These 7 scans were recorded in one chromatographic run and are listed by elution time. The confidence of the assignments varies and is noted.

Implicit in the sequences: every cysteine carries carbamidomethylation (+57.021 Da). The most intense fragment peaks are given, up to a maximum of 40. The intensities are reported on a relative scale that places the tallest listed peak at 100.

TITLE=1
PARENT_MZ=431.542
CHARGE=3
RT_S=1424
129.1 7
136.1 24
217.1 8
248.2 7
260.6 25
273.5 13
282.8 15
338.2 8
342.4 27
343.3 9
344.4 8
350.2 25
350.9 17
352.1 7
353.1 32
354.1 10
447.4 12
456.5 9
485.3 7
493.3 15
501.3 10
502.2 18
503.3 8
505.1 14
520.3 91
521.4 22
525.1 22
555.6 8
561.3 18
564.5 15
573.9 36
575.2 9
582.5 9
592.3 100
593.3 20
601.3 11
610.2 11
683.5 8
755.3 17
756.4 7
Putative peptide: EDHEVYSGKTK
Reliability: confident
Bonds covered: 7 of 10
Peak annotations:
129.1  y1-H2O+
136.1  imm Y
248.2  y2+
260.6  y5++
342.4  y6++
456.5  y8++
493.3  b4-H2O+
520.3  y5+
521.4  y5+ M+1
525.1  y9++
573.9  b10++
582.5  y10++
592.3  b5-H2O+
593.3  b5-H2O+ M+1
610.2  b5+
683.5  y6+
755.3  b6-H2O+
756.4  b6-H2O+ M+1

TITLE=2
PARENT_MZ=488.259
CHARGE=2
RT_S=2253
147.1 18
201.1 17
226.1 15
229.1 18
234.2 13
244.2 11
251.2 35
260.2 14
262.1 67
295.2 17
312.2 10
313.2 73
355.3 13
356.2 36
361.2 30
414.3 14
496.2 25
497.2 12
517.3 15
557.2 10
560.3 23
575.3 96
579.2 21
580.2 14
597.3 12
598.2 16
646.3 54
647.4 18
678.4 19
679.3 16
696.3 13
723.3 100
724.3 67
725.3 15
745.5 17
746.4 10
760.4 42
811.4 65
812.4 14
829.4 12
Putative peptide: QSNALTVDK
Reliability: confident
Bonds covered: 6 of 8
Peak annotations:
147.1  y1+
244.2  y2-H2O+
262.1  y2+
313.2  b3-NH3+
361.2  y3+
496.2  b5-H2O+
575.3  y5+
597.3  b6-H2O+
598.2  b6-NH3+
646.3  y6+
647.4  y6+ M+1
696.3  b7-H2O+
760.4  y7+
811.4  b8-H2O+
829.4  b8+

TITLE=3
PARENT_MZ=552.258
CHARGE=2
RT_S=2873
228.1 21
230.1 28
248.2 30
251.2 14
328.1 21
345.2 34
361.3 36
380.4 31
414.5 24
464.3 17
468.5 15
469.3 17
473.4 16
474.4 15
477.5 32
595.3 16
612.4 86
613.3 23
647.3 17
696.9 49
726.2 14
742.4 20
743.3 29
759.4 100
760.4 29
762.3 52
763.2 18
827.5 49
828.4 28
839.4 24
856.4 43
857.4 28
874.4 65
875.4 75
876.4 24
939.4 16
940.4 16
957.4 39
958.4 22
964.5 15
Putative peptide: DNDFNHLTK
Reliability: fairly confident
Bonds covered: 6 of 8
Peak annotations:
230.1  b2+
248.2  y2+
328.1  b3-NH3+
345.2  b3+
361.3  y3+
380.4  y6++
612.4  y5+
613.3  y5+ M+1
726.2  b6-NH3+
742.4  y6-NH3+
743.3  b6+
759.4  y6+
760.4  y6+ M+1
839.4  b7-NH3+
856.4  b7+
874.4  y7+
939.4  b8-H2O+
957.4  b8+
958.4  b8+ M+1

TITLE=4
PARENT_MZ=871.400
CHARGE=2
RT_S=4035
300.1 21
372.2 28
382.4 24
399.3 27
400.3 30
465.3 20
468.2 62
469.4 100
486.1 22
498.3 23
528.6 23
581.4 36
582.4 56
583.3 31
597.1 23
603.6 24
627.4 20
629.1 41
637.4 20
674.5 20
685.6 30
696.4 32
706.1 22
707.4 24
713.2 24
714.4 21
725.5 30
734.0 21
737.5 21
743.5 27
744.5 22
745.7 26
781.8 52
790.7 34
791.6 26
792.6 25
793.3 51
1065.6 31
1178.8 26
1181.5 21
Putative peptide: unidentified

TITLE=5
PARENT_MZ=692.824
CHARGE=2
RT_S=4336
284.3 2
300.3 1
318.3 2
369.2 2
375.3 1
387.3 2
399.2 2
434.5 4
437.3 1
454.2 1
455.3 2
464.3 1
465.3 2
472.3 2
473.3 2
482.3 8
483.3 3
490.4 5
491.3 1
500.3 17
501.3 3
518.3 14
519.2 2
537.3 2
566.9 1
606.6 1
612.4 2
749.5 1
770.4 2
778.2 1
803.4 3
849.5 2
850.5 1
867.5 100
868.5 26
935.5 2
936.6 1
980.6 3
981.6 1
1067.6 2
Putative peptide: TDTSLPSANM[+15.9949]GFK
Reliability: tentative
Other candidates: TDTSLPASNM[+15.9949]GFK [tentative]
Another sequence also explains some of the peaks.
Peak annotations, assuming the first:
387.3  b4-H2O+
434.5  y8++
490.4  a5+
500.3  b5-H2O+
518.3  b5+
519.2  b5+ M+1
612.4  y5+
770.4  y7+
867.5  y8+
868.5  y8+ M+1
980.6  y9+
981.6  y9+ M+1
1067.6  y10+

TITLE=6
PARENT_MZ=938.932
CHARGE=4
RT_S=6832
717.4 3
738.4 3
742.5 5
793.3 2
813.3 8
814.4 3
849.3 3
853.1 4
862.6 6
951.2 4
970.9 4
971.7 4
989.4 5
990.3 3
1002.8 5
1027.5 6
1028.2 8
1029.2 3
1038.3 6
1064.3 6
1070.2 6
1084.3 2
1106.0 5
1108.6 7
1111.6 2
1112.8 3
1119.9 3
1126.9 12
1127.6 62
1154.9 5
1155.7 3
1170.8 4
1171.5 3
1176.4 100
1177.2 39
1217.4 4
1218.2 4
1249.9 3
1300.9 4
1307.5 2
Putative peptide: NLFGDQIDIHGGGM[+15.9949]DLIFPHHENEIAQSEGCTGK
Reliability: fairly confident
Bonds covered: 3 of 33
Peak annotations:
738.4  y7+
970.9  y17++
1126.9  y31+++

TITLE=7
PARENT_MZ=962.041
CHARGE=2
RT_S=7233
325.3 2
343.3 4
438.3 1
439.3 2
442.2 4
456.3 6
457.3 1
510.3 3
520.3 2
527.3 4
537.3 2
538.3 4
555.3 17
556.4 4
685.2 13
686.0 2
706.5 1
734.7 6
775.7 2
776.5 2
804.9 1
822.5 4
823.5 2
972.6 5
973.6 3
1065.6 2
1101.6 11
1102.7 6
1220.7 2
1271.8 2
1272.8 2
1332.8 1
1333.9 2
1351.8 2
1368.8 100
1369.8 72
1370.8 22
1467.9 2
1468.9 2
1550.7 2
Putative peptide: no reliable match

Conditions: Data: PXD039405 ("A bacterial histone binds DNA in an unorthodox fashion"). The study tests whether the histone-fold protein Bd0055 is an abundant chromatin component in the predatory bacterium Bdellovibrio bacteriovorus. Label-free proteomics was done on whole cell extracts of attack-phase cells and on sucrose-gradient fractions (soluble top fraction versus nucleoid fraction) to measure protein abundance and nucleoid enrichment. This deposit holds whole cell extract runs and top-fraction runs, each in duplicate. Sample conditions: organism: Bdellovibrio bacteriovorus; material: cells; extract: sucrose gradient top fraction (soluble cytosolic proteins); method: LTQ Orbitrap Velos, CID, 120 min stepped gradient. Enzyme: trypsin. Note that fragmentation was by CID. Fragment masses are of low resolution, good to about 0.5 m/z.